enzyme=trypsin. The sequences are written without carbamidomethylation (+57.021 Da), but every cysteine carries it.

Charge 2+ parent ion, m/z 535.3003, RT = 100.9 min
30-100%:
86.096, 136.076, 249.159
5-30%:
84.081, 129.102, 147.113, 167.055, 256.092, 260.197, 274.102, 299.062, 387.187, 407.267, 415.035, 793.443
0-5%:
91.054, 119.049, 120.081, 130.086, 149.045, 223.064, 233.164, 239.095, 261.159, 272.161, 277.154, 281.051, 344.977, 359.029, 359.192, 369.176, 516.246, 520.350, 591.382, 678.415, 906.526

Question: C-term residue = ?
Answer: The residue is lysine (K).

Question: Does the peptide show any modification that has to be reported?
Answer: Negative.

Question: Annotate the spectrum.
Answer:
ion	m/z
Y immonium	136.076
a2	249.159
L/I immonium	86.096
y7	793.443
y3	407.267
internal LDSA	387.187
y1	147.113
y2	260.197
internal DSA	274.102
K-NH3 immonium	84.081
internal DSA-H2O	256.092
y1-H2O	129.102
F immonium	120.081
b2	277.154
y6	678.415
y8	906.526
internal SAI	272.161
y1-NH3	130.086
internal IF	261.159
y4	520.350
internal IF-CO	233.164
y5	591.382

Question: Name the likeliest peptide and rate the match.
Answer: YLDSAIFLK (very strong)

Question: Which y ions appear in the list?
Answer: y1, y2, y3, y4, y5, y6, y7 and y8.

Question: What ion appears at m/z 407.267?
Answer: That peak, m/z 407.267, is y3: the last 3 residues (FLK), charge 1+.